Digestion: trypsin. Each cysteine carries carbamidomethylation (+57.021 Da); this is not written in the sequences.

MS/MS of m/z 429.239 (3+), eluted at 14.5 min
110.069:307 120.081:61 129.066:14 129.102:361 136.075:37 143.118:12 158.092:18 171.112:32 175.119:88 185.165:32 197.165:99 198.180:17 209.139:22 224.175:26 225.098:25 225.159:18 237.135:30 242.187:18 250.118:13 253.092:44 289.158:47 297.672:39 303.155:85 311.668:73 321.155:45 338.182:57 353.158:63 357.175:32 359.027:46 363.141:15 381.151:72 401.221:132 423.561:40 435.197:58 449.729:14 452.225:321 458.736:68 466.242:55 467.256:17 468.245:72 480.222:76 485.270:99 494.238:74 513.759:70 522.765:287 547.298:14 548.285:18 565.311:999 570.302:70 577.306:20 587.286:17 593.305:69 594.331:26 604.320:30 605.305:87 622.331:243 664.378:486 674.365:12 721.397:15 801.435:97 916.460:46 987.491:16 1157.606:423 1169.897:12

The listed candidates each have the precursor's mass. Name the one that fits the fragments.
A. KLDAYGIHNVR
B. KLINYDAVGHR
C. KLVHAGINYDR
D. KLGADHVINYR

D

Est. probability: 99%
Fragment assignments:
m/z 110.069: imm H
m/z 129.066: int. GA
m/z 136.075: imm Y
m/z 143.118: int. LG-28
m/z 158.092: y1-17
m/z 171.112: int. LG
m/z 175.119: y1
m/z 209.139: int. HV-28
m/z 224.175: b2-18
m/z 225.098: int. DH-28
m/z 225.159: b2-17
m/z 237.135: int. HV
m/z 242.187: b2
m/z 253.092: int. DH
m/z 303.155: b6-17(2+)
m/z 311.668: b6(2+)
m/z 321.155: y2-17
m/z 338.182: y2
m/z 357.175: int. LGAD
m/z 381.151: int. GADH
m/z 401.221: y6(2+)
m/z 423.561: parent-17(3+)
m/z 435.197: y3-17
m/z 449.729: y7-18(2+)
m/z 452.225: y3
m/z 458.736: y7(2+)
m/z 467.256: b5-18
m/z 468.245: b5-17
m/z 485.270: b5
m/z 513.759: y9-18(2+)
m/z 522.765: y9(2+)
m/z 547.298: b10-18(2+)
m/z 548.285: y4-17
m/z 565.311: y4
m/z 570.302: y10-18(2+)
m/z 594.331: a6
m/z 604.320: b6-18
m/z 605.305: b6-17
m/z 622.331: b6
m/z 664.378: y5
m/z 721.397: b7
m/z 801.435: y6
m/z 916.460: y7
m/z 987.491: y8
m/z 1157.606: y10